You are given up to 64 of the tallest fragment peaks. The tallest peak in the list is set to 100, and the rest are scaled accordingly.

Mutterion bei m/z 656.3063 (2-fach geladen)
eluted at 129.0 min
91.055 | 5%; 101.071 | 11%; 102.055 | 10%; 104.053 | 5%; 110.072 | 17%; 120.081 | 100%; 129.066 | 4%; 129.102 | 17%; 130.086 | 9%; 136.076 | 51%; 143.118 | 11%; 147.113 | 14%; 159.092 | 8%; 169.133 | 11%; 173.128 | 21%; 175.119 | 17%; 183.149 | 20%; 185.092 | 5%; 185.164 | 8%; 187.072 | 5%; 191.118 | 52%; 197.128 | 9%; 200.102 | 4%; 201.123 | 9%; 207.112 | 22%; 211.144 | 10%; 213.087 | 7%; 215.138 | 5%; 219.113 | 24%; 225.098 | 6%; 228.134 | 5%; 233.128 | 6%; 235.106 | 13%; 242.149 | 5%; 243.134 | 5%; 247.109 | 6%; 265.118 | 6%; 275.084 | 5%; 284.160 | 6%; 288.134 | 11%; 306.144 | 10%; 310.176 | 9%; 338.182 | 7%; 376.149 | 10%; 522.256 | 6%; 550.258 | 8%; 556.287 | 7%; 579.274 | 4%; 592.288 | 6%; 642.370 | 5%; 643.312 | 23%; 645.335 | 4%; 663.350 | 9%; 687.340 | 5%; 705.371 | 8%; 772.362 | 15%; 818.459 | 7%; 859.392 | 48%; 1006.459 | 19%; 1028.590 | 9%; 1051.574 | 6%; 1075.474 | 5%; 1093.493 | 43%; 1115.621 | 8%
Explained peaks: 175.119 [y_1 +R], 556.287 [y_4 +SFF], 643.312 [y_5 +S], 772.362 [y_6 +E], 859.392 [y_7 +S], 1006.459 [y_8 +F], 1093.493 [y_9 +S], 219.113 [b_2 +AF], 306.144 [b_3 +S], 1075.474 [y_9-H2O], 288.134 [b_3-H2O], 191.118 [a_2], 207.112 [internal FS-CO], 235.106 [internal FS], 102.055 [imm. E], 120.081 [imm. F]
Putative peptide: AFSFSESSFFR - 99%
Mods: none
Chemical formula: C62H82N14O18
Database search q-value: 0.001
Protein: Synapsin-2 (Syn2, Q64332)
Taxon: Mus musculus
Observed mass: 1310.598 Da

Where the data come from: This one is from Mus musculus. Digested with trypsin. Spectra from Q Exactive Plus, fragmentation method HCD.